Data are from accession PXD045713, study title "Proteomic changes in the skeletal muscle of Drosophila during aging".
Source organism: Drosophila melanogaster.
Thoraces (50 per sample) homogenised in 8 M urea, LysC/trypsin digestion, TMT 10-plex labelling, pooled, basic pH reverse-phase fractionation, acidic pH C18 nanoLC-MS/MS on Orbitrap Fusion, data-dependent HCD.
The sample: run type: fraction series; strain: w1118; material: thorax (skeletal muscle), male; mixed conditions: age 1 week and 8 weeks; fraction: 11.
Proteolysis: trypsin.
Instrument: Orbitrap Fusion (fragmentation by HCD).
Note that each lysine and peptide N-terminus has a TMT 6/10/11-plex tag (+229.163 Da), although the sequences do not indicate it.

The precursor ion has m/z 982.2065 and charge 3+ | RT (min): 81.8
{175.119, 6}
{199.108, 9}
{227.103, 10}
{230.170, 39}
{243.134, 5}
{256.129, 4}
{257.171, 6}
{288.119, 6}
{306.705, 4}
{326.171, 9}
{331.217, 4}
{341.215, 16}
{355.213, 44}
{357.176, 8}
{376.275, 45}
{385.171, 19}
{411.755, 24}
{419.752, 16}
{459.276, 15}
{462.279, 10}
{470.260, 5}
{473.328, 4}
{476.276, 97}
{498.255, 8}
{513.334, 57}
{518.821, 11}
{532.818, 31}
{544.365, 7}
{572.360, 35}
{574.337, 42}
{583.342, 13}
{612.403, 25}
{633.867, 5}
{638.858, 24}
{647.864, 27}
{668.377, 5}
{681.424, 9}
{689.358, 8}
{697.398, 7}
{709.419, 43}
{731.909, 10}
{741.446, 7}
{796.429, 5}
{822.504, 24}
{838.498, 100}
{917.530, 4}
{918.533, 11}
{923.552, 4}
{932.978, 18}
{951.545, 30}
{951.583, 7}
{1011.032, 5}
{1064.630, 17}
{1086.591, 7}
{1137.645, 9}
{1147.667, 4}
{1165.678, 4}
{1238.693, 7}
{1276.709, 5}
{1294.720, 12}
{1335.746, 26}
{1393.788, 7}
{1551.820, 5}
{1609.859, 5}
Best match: TQLHLEITEVSEPTGELPEVHK 99%
PTMs: only the fixed ones
Elemental formula: C125[13C]8H216N30[15N]2O42
Calculated mass: 2943.5959 Da
Error: +0.6 ppm
Intensity explained: 89%
Cleavages seen: 19 of 21
Protein's organism: Drosophila melanogaster
Measured neutral mass: 2943.598 Da
Peaks accounted for:
mz,ion
376.275,y1 +K
513.334,y2 +H
257.171,y2^2
612.403,y3 +V
306.705,y3^2
741.446,y4 +E
838.498,y5 +P
419.752,y5^2
951.583,y6 +L
1137.645,y8 +GE
1238.693,y9 +T
1335.746,y10 +P
668.377,y10^2
1551.820,y12 +SE
331.217,b1 +T
459.276,b2 +Q
572.360,b3 +L
709.419,b4 +H
355.213,b4^2
822.504,b5 +L
411.755,b5^2
951.545,b6 +E
476.276,b6^2
1064.630,b7 +I
532.818,b7^2
1165.678,b8 +T
583.342,b8^2
1294.720,b9 +E
647.864,b9^2
1393.788,b10 +V
697.398,b10^2
1609.859,b12 +SE
1147.667,b8-H2O
574.337,b8-H2O^2
1276.709,b9-H2O
638.858,b9-H2O^2
731.909,b11-H2O^2
796.429,b12-H2O^2
544.365,a3
681.424,a4
923.552,a6
199.108,int(PT)
227.103,int(EP)
243.134,int(LE)
256.129,int(PTG)
288.119,int(TGE)
326.171,int(PEV)
385.171,int(EPTG)
498.255,int(PTGEL)
230.170,tag ion